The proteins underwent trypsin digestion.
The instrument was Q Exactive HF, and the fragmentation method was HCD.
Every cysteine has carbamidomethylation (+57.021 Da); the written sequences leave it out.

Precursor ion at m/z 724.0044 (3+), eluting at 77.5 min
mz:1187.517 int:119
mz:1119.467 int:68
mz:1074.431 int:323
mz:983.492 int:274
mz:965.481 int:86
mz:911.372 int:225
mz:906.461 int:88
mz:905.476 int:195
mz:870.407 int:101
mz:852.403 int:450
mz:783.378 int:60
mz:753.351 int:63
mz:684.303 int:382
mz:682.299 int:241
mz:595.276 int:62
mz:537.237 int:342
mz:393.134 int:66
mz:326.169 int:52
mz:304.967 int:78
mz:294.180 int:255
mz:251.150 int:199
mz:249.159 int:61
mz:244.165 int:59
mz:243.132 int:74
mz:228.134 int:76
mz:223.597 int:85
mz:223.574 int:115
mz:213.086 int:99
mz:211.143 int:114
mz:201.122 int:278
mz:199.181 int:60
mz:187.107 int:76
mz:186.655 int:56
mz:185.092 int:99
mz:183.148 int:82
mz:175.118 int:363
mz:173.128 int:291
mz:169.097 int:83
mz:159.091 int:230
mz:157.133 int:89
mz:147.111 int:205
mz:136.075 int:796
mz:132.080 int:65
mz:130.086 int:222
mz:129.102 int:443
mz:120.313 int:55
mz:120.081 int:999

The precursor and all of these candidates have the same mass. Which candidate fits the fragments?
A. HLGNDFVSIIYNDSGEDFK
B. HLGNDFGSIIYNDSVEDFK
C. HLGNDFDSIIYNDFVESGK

The answer is A.

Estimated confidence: 99%
Explained peaks:
imm F 120.08
imm Y 136.08
b8-H2O 852.40
y1-H2O 129.10
b6 684.30
b5 537.24
y9 1074.43
internal SI-CO 173.13
internal SI 201.12
b9 983.49
y2 294.18
y6 682.30
y8 911.37
y1-NH3 130.09
y1 147.11
b2 251.15
y10 1187.52
b8 870.41
b9-H2O 965.48
internal VS-H2O 169.10
internal VS 187.11
y5 595.28
b7 783.38